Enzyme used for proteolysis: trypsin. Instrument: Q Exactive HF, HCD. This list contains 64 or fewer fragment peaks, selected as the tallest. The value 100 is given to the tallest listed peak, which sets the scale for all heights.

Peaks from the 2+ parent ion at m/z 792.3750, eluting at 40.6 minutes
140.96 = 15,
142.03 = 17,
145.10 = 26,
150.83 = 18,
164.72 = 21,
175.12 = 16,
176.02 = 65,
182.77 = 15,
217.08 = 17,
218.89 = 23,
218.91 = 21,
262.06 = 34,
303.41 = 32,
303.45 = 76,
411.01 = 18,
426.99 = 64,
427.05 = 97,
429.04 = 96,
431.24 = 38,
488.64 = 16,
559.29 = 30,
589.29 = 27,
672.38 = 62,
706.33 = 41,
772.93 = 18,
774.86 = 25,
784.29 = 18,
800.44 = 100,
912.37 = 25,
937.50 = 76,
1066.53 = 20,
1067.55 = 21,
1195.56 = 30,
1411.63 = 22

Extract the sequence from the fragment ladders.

With a charge of 2+, the precursor at m/z 792.3750 amounts to 1582.735 Da as a neutral molecule.

y ladder, read from the C-terminal end, beginning with water plus a proton (19.018):
y1 175.12: +156.10 = R
y3 431.24: +256.12 = possibly Q + Q
y4 559.29: +128.05 = Q
y5 672.38: +113.09 = L/I
y6 800.44: +128.06 = Q
y7 937.50: +137.06 = H
y8 1066.53: +129.03 = E
The last y ion falls 517.21 short of MH+, which corresponds to a gap (residues unknown)

Sequence with mass gaps: (517.21 Da)EHQLQ(256.12 Da)R. Each L may be isoleucine.

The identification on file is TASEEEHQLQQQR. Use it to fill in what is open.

517.21 Da is TASEE, whose residues add up to 517.202.
256.12 Da is QQ, whose residues add up to 256.117.
Its calculated mass is 1582.734 Da, and the precursor gives 1582.735.

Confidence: confident, 99%
Matched peaks: {"800.44": "y_6", "937.50": "y_7", "672.38": "y_5", "706.33": "y_11²⁺", "431.24": "y_3", "559.29": "y_4", "589.29": "y_9-H2O²⁺", "145.10": "a_2", "912.37": "b_8", "1066.53": "y_8", "175.12": "y_1"}